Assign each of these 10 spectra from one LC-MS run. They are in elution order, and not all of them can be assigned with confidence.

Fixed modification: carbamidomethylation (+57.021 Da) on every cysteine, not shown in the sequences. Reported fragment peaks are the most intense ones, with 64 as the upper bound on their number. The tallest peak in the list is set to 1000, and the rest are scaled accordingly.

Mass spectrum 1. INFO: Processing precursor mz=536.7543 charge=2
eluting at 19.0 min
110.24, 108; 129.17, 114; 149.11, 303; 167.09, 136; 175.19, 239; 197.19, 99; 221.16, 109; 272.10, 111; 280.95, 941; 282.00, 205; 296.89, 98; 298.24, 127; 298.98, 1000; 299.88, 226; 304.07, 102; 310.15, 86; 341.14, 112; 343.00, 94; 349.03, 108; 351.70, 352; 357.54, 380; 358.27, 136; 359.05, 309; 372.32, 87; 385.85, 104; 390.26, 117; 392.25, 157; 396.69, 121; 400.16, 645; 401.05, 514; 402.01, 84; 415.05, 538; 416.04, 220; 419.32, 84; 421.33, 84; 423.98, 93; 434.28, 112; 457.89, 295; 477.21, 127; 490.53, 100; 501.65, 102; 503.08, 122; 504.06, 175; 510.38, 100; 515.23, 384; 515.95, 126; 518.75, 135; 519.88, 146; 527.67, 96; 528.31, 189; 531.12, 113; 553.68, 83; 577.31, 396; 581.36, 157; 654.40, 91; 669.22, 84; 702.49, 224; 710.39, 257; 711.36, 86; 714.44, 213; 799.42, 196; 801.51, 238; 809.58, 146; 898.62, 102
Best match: unassigned

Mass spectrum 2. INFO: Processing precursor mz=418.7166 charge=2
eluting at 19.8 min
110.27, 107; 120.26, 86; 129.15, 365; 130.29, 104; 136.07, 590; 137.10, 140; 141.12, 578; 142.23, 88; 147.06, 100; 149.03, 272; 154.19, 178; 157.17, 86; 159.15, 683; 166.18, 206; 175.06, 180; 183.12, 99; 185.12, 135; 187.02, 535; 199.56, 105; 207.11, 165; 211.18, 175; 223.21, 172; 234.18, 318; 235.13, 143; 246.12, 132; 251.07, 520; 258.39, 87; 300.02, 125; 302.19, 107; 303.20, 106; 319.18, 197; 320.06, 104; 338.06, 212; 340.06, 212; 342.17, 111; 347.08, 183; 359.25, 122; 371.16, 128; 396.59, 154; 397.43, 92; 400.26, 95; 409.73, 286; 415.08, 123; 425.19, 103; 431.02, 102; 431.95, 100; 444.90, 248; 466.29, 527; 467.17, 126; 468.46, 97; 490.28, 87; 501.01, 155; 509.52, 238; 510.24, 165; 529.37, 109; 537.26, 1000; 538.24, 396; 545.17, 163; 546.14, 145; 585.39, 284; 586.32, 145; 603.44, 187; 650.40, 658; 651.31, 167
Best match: GELAQYR
How sure: 75%
Fragment annotation:
110.27, 107 "unknown"; 120.26, 86 "unknown"; 129.15, 365 "unknown"; 130.29, 104 "unknown"; 136.07, 590 "Y immonium"; 137.10, 140 "unknown"; 141.12, 578 "unknown"; 142.23, 88 "unknown"; 147.06, 100 "unknown"; 149.03, 272 "unknown"; 154.19, 178 "unknown"; 157.17, 86 "unknown"; 159.15, 683 "a2"; 166.18, 206 "unknown"; 175.06, 180 "y1"; 183.12, 99 "unknown"; 185.12, 135 "unknown"; 187.02, 535 "b2"; 199.56, 105 "unknown"; 207.11, 165 "unknown"; 211.18, 175 "unknown"; 223.21, 172 "unknown"; 234.18, 318 "unknown"; 235.13, 143 "unknown"; 246.12, 132 "unknown"; 251.07, 520 "unknown"; 258.39, 87 "unknown"; 300.02, 125 "unknown"; 302.19, 107 "unknown"; 303.20, 106 "unknown"; 319.18, 197 "unknown"; 320.06, 104 "unknown"; 338.06, 212 "y2"; 340.06, 212 "unknown"; 342.17, 111 "unknown"; 347.08, 183 "unknown"; 359.25, 122 "unknown"; 371.16, 128 "b4"; 396.59, 154 "unknown"; 397.43, 92 "unknown"; 400.26, 95 "unknown"; 409.73, 286 "parent-H2O²⁺"; 415.08, 123 "unknown"; 425.19, 103 "unknown"; 431.02, 102 "unknown"; 431.95, 100 "unknown"; 444.90, 248 "unknown"; 466.29, 527 "y3"; 467.17, 126 "y3 isotope"; 468.46, 97 "unknown"; 490.28, 87 "unknown"; 501.01, 155 "unknown"; 509.52, 238 "unknown"; 510.24, 165 "unknown"; 529.37, 109 "unknown"; 537.26, 1000 "y4"; 538.24, 396 "y4 isotope"; 545.17, 163 "unknown"; 546.14, 145 "unknown"; 585.39, 284 "unknown"; 586.32, 145 "unknown"; 603.44, 187 "unknown"; 650.40, 658 "y5"; 651.31, 167 "y5 isotope"

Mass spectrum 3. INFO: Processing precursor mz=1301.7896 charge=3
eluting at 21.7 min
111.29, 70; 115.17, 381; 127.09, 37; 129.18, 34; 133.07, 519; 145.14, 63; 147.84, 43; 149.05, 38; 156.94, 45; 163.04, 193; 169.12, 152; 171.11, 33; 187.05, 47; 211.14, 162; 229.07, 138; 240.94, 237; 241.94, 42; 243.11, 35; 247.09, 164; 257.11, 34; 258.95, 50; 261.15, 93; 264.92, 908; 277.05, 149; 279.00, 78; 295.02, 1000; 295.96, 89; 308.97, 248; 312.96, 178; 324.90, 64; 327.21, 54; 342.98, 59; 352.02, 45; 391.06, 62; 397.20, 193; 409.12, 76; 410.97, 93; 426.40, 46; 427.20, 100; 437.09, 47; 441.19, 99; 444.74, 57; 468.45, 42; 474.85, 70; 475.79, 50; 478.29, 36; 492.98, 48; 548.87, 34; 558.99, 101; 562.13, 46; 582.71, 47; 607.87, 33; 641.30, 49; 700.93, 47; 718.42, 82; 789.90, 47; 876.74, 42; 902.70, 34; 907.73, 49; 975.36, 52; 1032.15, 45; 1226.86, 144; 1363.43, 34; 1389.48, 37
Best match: not identified

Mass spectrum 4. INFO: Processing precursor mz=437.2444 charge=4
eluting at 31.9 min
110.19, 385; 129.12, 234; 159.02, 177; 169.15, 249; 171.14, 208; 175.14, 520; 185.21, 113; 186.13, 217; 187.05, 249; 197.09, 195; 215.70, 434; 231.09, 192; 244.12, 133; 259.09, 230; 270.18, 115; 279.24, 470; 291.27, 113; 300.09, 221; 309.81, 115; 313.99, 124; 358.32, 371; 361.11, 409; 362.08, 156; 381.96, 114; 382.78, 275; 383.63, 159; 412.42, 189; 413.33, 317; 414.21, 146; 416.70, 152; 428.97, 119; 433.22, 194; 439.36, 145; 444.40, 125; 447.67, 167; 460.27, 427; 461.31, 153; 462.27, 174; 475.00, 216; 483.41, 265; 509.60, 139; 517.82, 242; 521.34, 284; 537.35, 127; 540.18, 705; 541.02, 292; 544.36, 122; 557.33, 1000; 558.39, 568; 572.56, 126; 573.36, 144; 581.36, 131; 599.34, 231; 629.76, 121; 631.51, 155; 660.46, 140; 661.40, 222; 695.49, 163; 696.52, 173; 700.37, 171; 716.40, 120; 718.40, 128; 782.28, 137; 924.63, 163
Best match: KGLRVPGDAASHPVWR
How sure: 98%
Chemical formula: C78H124N26O20
Calculated monoisotopic mass: 1744.9485 Da
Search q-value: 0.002
Order taken from the database: L3-D8, A10-H12
Fragment annotation:
110.19, 385 "H immonium"; 129.12, 234 "unknown"; 159.02, 177 "W immonium"; 169.15, 249 "b2-NH3"; 171.14, 208 "unknown"; 175.14, 520 "y1"; 185.21, 113 "unknown"; 186.13, 217 "b2"; 187.05, 249 "unknown"; 197.09, 195 "unknown"; 215.70, 434 "unknown"; 231.09, 192 "unknown"; 244.12, 133 "unknown"; 259.09, 230 "unknown"; 270.18, 115 "unknown"; 279.24, 470 "y4²⁺"; 291.27, 113 "unknown"; 300.09, 221 "unknown"; 309.81, 115 "unknown"; 313.99, 124 "unknown"; 358.32, 371 "unknown"; 361.11, 409 "y2"; 362.08, 156 "unknown"; 381.96, 114 "unknown"; 382.78, 275 "unknown"; 383.63, 159 "unknown"; 412.42, 189 "b8²⁺"; 413.33, 317 "unknown"; 414.21, 146 "unknown"; 416.70, 152 "unknown"; 428.97, 119 "unknown"; 433.22, 194 "unknown"; 439.36, 145 "unknown"; 444.40, 125 "unknown"; 447.67, 167 "b9²⁺"; 460.27, 427 "y3"; 461.31, 153 "y3 isotope"; 462.27, 174 "y8²⁺"; 475.00, 216 "unknown"; 483.41, 265 "b10²⁺ or y13³⁺"; 509.60, 139 "unknown"; 517.82, 242 "b11-H2O²⁺"; 521.34, 284 "unknown"; 537.35, 127 "b5-NH3"; 540.18, 705 "y15³⁺"; 541.02, 292 "unknown"; 544.36, 122 "unknown"; 557.33, 1000 "y4"; 558.39, 568 "unknown"; 572.56, 126 "unknown"; 573.36, 144 "unknown"; 581.36, 131 "unknown"; 599.34, 231 "unknown"; 629.76, 121 "unknown"; 631.51, 155 "unknown"; 660.46, 140 "unknown"; 661.40, 222 "unknown"; 695.49, 163 "unknown"; 696.52, 173 "unknown"; 700.37, 171 "unknown"; 716.40, 120 "unknown"; 718.40, 128 "unknown"; 782.28, 137 "unknown"; 924.63, 163 "unknown"

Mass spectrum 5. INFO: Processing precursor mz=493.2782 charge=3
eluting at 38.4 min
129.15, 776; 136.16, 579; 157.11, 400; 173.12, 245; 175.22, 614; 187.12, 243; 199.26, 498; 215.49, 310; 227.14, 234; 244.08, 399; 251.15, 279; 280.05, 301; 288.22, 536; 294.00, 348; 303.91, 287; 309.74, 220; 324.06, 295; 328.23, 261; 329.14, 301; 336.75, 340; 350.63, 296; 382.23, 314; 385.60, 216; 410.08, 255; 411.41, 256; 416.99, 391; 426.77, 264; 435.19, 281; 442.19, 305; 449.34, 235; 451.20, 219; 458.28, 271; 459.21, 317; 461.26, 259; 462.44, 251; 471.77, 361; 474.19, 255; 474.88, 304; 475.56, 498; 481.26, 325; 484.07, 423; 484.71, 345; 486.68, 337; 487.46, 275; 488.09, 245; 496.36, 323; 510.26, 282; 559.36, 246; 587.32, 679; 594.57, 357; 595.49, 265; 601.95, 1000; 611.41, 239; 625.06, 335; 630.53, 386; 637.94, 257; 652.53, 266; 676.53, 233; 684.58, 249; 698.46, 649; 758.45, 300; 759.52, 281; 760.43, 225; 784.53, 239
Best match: not identified

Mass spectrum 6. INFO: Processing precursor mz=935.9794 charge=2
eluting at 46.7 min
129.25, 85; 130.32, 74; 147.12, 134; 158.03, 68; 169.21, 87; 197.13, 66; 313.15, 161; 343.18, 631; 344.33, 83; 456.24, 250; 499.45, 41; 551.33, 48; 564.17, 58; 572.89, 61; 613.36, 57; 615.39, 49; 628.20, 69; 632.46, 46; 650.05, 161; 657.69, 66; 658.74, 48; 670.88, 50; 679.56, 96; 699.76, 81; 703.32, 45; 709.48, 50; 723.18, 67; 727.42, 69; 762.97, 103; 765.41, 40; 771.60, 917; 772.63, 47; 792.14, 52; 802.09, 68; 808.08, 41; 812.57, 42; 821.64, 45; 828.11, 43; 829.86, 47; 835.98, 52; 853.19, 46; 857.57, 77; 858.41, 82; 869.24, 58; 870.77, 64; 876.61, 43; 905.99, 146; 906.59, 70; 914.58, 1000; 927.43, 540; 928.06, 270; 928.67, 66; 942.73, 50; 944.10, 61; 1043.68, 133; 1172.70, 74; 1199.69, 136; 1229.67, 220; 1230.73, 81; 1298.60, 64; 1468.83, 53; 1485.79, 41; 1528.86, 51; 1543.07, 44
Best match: not identified

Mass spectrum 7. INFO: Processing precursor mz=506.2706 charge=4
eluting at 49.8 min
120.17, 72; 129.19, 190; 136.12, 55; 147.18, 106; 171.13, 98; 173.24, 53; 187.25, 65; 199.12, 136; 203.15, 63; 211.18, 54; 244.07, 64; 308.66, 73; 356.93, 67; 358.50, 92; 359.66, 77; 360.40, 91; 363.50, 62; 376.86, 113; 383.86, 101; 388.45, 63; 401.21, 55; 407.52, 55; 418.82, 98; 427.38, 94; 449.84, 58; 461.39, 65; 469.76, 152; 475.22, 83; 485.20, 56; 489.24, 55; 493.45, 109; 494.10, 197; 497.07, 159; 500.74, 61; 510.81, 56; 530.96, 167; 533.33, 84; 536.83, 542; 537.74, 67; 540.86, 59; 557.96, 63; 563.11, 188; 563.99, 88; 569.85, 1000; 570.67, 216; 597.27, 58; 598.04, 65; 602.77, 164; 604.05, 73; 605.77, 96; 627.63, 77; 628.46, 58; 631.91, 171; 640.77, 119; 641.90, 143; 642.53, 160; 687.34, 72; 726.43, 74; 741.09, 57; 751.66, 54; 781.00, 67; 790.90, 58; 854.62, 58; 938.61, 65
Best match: ESVVERLNELTHGKGPEK
How sure: 75%
Fragment annotation:
120.17, 72 "unknown"; 129.19, 190 "y1-H2O"; 136.12, 55 "unknown"; 147.18, 106 "y1"; 171.13, 98 "unknown"; 173.24, 53 "unknown"; 187.25, 65 "unknown"; 199.12, 136 "b2-H2O"; 203.15, 63 "unknown"; 211.18, 54 "unknown"; 244.07, 64 "unknown"; 308.66, 73 "unknown"; 356.93, 67 "unknown"; 358.50, 92 "unknown"; 359.66, 77 "unknown"; 360.40, 91 "unknown"; 363.50, 62 "unknown"; 376.86, 113 "y7²⁺"; 383.86, 101 "unknown"; 388.45, 63 "unknown"; 401.21, 55 "unknown"; 407.52, 55 "unknown"; 418.82, 98 "unknown"; 427.38, 94 "y8²⁺"; 449.84, 58 "unknown"; 461.39, 65 "unknown"; 469.76, 152 "unknown"; 475.22, 83 "unknown"; 485.20, 56 "unknown"; 489.24, 55 "unknown"; 493.45, 109 "unknown"; 494.10, 197 "unknown"; 497.07, 159 "unknown"; 500.74, 61 "unknown"; 510.81, 56 "unknown"; 530.96, 167 "unknown"; 533.33, 84 "unknown"; 536.83, 542 "y14³⁺"; 537.74, 67 "unknown"; 540.86, 59 "unknown"; 557.96, 63 "unknown"; 563.11, 188 "unknown"; 563.99, 88 "unknown"; 569.85, 1000 "y15³⁺"; 570.67, 216 "unknown"; 597.27, 58 "unknown"; 598.04, 65 "unknown"; 602.77, 164 "y16³⁺"; 604.05, 73 "unknown"; 605.77, 96 "y11²⁺"; 627.63, 77 "unknown"; 628.46, 58 "unknown"; 631.91, 171 "y17³⁺"; 640.77, 119 "unknown"; 641.90, 143 "unknown"; 642.53, 160 "unknown"; 687.34, 72 "unknown"; 726.43, 74 "unknown"; 741.09, 57 "unknown"; 751.66, 54 "unknown"; 781.00, 67 "unknown"; 790.90, 58 "unknown"; 854.62, 58 "unknown"; 938.61, 65 "unknown"

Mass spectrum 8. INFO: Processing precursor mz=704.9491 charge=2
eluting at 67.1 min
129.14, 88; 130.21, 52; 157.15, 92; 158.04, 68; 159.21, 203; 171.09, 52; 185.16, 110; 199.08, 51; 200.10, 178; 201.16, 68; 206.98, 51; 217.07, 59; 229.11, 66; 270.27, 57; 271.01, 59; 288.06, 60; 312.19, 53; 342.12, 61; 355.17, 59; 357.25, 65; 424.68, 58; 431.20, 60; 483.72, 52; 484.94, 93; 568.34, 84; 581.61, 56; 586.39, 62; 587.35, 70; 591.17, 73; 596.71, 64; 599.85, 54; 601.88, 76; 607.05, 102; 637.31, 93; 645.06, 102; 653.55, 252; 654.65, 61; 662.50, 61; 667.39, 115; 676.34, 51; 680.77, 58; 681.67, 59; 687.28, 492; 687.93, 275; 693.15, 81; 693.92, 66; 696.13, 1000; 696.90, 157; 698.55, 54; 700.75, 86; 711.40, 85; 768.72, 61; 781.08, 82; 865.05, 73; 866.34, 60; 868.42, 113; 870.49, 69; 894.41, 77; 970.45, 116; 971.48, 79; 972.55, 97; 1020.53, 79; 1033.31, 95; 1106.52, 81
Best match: no reliable match

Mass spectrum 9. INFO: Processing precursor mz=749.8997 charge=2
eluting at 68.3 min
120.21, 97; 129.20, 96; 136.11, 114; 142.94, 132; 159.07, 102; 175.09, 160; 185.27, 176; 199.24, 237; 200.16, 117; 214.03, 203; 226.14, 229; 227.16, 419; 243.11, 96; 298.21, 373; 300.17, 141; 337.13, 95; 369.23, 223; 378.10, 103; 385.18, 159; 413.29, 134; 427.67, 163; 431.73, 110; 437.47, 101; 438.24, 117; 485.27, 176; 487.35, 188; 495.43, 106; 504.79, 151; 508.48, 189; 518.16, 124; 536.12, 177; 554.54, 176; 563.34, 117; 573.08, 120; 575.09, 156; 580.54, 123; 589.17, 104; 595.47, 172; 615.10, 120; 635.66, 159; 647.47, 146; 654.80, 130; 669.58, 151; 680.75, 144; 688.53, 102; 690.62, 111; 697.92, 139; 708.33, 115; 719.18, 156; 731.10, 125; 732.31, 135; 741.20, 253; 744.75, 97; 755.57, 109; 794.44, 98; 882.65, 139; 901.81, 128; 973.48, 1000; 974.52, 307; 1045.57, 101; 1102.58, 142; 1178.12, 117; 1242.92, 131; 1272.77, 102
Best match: ILAVEPQPDVFDR
How sure: 95%
Chemical formula: C68H107N17O21
Calculated monoisotopic mass: 1497.7827 Da
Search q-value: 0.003
Order taken from the database: P6-D9, V10-D12
Fragment annotation:
120.21, 97 "F immonium"; 129.20, 96 "unknown"; 136.11, 114 "unknown"; 142.94, 132 "unknown"; 159.07, 102 "unknown"; 175.09, 160 "y1"; 185.27, 176 "unknown"; 199.24, 237 "a2"; 200.16, 117 "unknown"; 214.03, 203 "unknown"; 226.14, 229 "unknown"; 227.16, 419 "b2"; 243.11, 96 "unknown"; 298.21, 373 "b3"; 300.17, 141 "unknown"; 337.13, 95 "unknown"; 369.23, 223 "a4"; 378.10, 103 "unknown"; 385.18, 159 "unknown"; 413.29, 134 "unknown"; 427.67, 163 "unknown"; 431.73, 110 "unknown"; 437.47, 101 "unknown"; 438.24, 117 "unknown"; 485.27, 176 "unknown"; 487.35, 188 "y8²⁺"; 495.43, 106 "unknown"; 504.79, 151 "unknown"; 508.48, 189 "unknown"; 518.16, 124 "unknown"; 536.12, 177 "y4"; 554.54, 176 "unknown"; 563.34, 117 "unknown"; 573.08, 120 "unknown"; 575.09, 156 "unknown"; 580.54, 123 "unknown"; 589.17, 104 "unknown"; 595.47, 172 "unknown"; 615.10, 120 "unknown"; 635.66, 159 "unknown"; 647.47, 146 "unknown"; 654.80, 130 "unknown"; 669.58, 151 "unknown"; 680.75, 144 "unknown"; 688.53, 102 "unknown"; 690.62, 111 "unknown"; 697.92, 139 "unknown"; 708.33, 115 "unknown"; 719.18, 156 "unknown"; 731.10, 125 "unknown"; 732.31, 135 "unknown"; 741.20, 253 "unknown"; 744.75, 97 "unknown"; 755.57, 109 "unknown"; 794.44, 98 "unknown"; 882.65, 139 "unknown"; 901.81, 128 "unknown"; 973.48, 1000 "y8"; 974.52, 307 "y8 isotope"; 1045.57, 101 "b10-NH3"; 1102.58, 142 "y9"; 1178.12, 117 "unknown"; 1242.92, 131 "unknown"; 1272.77, 102 "unknown"

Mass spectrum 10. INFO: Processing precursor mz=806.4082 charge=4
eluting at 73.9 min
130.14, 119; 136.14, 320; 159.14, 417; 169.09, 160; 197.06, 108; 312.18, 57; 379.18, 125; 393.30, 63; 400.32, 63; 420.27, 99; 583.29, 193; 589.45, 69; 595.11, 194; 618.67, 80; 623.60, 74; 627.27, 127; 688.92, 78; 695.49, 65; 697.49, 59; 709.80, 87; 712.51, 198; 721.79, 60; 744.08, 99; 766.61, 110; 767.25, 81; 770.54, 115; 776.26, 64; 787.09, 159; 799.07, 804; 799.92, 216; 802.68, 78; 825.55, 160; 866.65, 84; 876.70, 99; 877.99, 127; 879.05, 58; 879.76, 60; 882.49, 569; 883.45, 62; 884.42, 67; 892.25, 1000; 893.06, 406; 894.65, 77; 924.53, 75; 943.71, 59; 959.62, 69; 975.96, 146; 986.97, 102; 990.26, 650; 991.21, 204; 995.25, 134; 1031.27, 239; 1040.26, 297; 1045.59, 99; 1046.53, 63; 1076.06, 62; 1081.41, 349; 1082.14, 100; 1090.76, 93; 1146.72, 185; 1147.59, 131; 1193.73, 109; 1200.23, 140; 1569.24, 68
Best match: unidentified

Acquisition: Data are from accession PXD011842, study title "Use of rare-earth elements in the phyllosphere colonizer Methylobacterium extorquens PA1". The sample under study is from Methylorubrum extorquens PA1. Sample conditions: strain: PA1; material: bacterial cells; setting: in planta (Arabidopsis thaliana phyllosphere). Proteins were proteolysed with trypsin. Instrument: Orbitrap Fusion; fragmentation: HCD. Expect fragment mass errors of up to 0.5 m/z.